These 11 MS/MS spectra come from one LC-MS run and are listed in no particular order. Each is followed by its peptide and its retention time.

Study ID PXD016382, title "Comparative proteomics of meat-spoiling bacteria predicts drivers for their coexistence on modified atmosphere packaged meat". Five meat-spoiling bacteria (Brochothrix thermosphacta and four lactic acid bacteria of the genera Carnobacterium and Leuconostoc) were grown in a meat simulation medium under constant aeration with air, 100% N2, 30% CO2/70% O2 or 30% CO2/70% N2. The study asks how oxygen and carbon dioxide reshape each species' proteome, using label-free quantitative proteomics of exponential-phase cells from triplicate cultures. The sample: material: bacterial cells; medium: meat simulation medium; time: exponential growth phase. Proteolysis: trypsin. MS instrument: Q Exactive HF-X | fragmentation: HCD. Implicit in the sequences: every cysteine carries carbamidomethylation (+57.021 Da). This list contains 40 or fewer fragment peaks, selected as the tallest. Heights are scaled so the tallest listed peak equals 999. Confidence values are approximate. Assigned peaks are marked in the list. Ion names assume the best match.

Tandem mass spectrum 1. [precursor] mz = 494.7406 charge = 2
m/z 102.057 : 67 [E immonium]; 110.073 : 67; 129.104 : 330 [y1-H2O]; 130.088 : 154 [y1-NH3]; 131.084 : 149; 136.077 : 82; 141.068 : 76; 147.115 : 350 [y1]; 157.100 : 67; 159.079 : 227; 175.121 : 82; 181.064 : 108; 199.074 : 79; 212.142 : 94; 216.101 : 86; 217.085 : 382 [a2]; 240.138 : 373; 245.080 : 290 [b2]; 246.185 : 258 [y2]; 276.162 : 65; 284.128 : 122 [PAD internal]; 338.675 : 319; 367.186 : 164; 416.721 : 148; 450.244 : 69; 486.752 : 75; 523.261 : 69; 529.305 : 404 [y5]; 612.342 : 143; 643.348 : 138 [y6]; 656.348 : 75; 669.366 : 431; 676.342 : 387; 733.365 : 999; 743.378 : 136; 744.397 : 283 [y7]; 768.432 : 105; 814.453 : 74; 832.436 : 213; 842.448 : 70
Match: DETNPADVK
Assignment confidence: secure, 99%
RT: 26.3 min

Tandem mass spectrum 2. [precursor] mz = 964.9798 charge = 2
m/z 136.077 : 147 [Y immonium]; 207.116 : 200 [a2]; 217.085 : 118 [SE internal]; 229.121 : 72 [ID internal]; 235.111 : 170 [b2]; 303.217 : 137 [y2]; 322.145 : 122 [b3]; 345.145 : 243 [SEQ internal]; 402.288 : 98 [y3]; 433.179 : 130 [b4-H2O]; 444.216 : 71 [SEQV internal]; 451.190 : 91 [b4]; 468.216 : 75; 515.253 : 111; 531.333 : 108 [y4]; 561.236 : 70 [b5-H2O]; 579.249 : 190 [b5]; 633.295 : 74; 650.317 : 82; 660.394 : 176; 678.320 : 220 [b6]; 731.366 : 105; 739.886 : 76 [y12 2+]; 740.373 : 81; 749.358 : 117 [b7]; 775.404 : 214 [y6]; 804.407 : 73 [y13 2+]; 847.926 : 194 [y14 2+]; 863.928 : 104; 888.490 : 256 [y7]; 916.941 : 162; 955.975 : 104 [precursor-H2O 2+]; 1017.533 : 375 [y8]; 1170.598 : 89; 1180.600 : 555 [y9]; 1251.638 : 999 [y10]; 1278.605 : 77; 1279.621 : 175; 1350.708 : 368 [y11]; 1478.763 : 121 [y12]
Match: AYSEQVAYEIDEEVRK
Assignment confidence: secure, 99%
RT: 46.4 min

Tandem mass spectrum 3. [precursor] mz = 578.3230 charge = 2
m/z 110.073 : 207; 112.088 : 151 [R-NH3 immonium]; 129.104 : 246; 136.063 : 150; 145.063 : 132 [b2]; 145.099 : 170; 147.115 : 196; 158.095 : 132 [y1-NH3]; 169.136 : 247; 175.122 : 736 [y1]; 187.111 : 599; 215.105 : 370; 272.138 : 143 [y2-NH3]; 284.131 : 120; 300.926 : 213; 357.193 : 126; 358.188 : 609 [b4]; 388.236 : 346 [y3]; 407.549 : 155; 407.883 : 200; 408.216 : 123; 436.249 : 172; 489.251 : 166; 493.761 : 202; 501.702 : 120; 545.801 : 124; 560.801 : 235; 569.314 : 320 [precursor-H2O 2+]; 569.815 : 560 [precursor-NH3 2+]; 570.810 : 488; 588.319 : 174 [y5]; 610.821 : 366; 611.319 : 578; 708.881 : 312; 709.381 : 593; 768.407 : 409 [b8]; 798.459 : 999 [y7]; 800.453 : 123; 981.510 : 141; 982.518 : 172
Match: GSGRPIAEVNR
Assignment confidence: secure, 99%
RT: 25.3 min

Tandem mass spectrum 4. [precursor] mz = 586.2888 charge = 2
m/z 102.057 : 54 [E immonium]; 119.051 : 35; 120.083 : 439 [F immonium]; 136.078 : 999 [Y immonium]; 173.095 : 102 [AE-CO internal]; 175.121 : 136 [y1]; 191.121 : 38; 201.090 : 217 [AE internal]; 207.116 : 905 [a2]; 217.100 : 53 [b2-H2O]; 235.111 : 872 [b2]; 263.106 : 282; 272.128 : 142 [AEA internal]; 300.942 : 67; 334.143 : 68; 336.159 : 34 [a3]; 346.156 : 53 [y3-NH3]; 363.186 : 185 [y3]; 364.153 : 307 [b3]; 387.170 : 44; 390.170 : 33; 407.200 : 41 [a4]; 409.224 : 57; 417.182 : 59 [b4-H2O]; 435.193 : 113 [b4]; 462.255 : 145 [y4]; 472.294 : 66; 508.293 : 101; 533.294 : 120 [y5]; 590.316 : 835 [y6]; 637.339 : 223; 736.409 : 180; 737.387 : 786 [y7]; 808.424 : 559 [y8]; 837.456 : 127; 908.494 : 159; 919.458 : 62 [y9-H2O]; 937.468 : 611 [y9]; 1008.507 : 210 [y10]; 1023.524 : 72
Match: YAEAFGAVGMR
Assignment confidence: secure, 99%
Apparently also in the isolation window: FDATVEVAYR (2+, m/z 585.80): b2 263.11, b3 334.14, y3 409.22, y4 508.29, y5 637.34, y6 736.41, y7 837.46, y8 908.49, y9 1023.52
RT: 44.7 min

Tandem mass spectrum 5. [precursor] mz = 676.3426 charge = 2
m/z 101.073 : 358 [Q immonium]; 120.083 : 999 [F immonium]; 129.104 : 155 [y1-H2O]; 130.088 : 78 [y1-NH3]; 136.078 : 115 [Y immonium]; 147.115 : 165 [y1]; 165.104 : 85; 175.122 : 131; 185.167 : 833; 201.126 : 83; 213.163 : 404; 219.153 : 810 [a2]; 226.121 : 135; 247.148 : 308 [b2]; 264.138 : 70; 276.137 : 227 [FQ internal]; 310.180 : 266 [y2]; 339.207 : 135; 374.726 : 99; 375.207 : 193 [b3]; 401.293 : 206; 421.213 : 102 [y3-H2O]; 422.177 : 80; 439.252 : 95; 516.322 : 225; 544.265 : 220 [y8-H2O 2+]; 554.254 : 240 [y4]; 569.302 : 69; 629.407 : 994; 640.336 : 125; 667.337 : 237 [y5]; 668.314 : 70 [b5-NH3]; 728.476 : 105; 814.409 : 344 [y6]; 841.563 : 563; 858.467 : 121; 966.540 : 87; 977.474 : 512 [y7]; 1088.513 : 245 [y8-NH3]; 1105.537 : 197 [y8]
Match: VFQYFLDEYK
Assignment confidence: secure, 99%
RT: 54.6 min

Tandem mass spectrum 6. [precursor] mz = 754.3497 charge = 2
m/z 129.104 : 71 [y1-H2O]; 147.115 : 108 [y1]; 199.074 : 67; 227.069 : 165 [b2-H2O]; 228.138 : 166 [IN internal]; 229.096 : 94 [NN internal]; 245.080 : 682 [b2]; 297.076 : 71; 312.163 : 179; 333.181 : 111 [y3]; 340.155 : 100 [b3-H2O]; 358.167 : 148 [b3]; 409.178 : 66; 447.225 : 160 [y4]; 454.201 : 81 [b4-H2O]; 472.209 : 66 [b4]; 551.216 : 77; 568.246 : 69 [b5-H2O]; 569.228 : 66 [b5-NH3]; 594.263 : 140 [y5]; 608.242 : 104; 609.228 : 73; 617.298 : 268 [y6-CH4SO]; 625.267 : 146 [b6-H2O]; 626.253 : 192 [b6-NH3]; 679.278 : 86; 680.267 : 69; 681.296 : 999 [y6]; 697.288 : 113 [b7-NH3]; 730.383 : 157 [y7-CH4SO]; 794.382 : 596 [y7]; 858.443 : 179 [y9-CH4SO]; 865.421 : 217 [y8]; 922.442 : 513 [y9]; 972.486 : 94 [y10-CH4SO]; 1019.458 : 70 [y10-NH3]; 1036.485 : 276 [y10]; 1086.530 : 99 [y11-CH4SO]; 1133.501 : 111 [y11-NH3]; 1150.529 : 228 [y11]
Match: EDINNGAISM(+15.99)NGEK
Assignment confidence: secure, 99%
RT: 29.2 min

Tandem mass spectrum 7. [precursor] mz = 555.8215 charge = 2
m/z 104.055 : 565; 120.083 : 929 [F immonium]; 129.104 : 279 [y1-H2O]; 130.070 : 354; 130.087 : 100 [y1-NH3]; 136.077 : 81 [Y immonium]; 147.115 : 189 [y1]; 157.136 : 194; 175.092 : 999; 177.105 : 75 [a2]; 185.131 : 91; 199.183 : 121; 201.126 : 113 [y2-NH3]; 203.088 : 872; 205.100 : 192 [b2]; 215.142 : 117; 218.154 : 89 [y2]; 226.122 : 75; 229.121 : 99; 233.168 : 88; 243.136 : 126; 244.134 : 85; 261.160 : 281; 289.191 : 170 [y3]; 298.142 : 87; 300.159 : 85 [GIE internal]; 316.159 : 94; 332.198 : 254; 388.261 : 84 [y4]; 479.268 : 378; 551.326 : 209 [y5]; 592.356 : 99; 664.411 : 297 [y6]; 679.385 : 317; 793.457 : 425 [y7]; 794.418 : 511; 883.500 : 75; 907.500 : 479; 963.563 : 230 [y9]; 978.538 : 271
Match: FGIEIYVAAK
Assignment confidence: secure, 99%
Apparently also in the isolation window: MALDSIFANK (2+, m/z 555.29): b2 203.09, y2 261.16, y3 332.20, y4 479.27, y5 592.36, y6 679.39, y7 794.42, y8 907.50, y9 978.54
RT: 53.9 min

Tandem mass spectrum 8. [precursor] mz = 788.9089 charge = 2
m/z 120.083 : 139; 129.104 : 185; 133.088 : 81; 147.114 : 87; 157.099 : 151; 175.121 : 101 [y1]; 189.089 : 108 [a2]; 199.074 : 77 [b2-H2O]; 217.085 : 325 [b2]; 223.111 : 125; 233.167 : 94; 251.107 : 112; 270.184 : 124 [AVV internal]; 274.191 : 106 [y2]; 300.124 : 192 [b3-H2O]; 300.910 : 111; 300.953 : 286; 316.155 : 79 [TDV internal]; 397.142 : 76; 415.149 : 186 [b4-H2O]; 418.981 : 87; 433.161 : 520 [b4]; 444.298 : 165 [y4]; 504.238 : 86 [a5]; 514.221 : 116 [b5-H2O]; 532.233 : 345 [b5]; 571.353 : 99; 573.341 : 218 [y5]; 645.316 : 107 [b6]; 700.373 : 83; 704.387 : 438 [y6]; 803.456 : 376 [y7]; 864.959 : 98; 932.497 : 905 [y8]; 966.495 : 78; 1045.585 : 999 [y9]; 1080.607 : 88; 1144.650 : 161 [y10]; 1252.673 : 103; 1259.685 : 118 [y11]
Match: DTTDVIEVMEAVVR
Assignment confidence: secure, 99%
RT: 67.3 min

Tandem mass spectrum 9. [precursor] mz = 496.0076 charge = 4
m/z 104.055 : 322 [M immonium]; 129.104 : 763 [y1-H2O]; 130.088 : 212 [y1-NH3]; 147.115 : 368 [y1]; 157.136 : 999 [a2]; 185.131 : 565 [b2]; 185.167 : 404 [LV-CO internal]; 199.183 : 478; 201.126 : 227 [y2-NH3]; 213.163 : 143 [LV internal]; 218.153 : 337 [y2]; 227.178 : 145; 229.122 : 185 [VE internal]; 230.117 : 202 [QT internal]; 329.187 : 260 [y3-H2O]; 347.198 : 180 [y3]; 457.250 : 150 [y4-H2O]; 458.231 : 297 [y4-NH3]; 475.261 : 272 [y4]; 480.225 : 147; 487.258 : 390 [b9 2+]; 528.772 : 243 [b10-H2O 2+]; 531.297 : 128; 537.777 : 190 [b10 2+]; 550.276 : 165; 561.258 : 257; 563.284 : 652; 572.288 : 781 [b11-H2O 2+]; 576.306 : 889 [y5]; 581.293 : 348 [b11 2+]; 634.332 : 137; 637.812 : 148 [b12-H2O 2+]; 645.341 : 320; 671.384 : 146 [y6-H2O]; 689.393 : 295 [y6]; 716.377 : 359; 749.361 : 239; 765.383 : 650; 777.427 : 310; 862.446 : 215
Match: ALVEAHHSQTSMLTQEAK
Assignment confidence: secure, 99%
Apparently also in the isolation window: SDKETPLANENIR (3+, m/z 496.26): y4 531.30, b5 561.26, y5 645.34, y6 716.38
RT: 32.5 min

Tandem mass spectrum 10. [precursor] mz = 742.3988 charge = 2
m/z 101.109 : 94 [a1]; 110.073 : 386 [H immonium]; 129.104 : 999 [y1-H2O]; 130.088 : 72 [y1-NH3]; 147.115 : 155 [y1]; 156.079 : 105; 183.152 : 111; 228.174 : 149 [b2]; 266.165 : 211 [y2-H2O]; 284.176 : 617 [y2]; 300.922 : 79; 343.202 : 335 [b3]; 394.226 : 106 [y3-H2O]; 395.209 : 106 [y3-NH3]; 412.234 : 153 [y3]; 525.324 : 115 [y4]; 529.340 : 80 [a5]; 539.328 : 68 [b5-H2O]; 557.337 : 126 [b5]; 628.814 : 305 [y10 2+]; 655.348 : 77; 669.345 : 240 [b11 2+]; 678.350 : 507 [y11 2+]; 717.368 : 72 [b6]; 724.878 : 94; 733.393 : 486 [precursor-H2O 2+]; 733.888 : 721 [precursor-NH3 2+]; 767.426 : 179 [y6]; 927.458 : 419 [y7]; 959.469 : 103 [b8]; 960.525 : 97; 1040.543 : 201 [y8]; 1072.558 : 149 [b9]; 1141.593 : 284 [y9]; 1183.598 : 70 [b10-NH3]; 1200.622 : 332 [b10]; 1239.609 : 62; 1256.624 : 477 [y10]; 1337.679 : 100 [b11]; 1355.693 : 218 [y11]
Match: KVDTLCNQLQHK
Assignment confidence: secure, 99%
RT: 29.1 min

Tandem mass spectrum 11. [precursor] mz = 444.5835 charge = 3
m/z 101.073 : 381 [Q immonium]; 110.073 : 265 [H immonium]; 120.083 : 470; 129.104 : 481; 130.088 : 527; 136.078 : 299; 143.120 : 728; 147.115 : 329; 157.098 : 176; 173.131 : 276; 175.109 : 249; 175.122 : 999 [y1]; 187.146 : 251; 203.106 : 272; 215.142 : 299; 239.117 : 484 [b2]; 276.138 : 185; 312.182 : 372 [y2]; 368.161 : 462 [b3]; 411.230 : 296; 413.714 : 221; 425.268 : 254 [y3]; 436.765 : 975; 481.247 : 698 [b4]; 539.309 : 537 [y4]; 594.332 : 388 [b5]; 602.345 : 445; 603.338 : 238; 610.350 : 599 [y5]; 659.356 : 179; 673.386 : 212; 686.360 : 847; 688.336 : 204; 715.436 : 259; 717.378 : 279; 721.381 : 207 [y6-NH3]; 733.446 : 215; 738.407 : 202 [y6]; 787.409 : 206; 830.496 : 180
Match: THEIIQANLHR
Assignment confidence: secure, 99%
RT: 31.2 min